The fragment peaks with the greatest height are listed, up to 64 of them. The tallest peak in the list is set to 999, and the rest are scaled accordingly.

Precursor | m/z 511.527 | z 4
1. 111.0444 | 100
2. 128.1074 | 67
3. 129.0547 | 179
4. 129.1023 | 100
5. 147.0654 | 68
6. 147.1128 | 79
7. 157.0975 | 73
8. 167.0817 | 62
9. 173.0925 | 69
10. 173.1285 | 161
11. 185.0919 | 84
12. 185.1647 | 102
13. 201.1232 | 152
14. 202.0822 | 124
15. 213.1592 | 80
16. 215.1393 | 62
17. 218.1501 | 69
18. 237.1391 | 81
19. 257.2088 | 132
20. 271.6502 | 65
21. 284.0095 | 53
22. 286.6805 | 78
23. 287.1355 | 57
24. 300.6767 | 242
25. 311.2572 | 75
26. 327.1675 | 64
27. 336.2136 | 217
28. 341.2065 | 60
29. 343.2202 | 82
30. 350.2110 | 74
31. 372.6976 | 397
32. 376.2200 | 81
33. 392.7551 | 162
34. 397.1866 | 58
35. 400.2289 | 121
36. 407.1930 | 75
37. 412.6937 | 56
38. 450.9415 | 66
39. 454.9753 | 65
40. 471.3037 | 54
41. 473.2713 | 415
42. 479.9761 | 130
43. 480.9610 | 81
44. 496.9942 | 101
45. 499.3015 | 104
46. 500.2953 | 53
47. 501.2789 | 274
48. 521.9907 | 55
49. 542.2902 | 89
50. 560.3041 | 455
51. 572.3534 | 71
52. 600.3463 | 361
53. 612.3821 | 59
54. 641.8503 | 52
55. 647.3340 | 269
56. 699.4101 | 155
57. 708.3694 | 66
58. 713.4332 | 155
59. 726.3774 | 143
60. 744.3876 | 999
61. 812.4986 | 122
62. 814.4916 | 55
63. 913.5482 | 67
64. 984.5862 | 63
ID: RVTDKVLTANSNPSSPSAAK
Assignment confidence: almost certain, 99%
Mods: none | Theoretical neutral mass: 2042.0756 Da | Cleavages seen: 12 of 19 | Protein match: MRG/MORF4L-binding protein (MRGBP, Q9NV56) | Residues: 181-200 | Species: Homo sapiens | Measured neutral mass: 2042.079 Da | Residues whose order the peaks leave open: R1-K5, N10-N12, S17-A18
Annotated peaks:
ion	m/z
y(1)-H2O	129.10
y(1)	147.11
internal-PS-CO	157.10
internal-PS-H2O	167.08
internal-TA	173.09
internal-PS	185.09
internal-VL-CO	185.16
y(2)-NH3	201.12
internal-NS	202.08
internal-VL	213.16
internal-LT	215.14
y(2)	218.15
y(5)²⁺	237.14
y(6)-H2O²⁺	271.65
internal-TAN	287.14
b(5)²⁺	300.68
internal-PSAA	327.17
b(6)-H2O²⁺	341.21
b(6)²⁺	350.21
y(8)²⁺	372.70
y(4)	376.22
y(5)	473.27
y(6)-H2O	542.29
y(6)	560.30
a(5)	572.35
b(5)	600.35
y(7)	647.33
b(6)	699.41
y(8)-H2O	726.38
y(8)	744.39
b(7)	812.50
b(8)	913.55
b(9)	984.59

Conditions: Source species: Homo sapiens. Frag. method: HCD.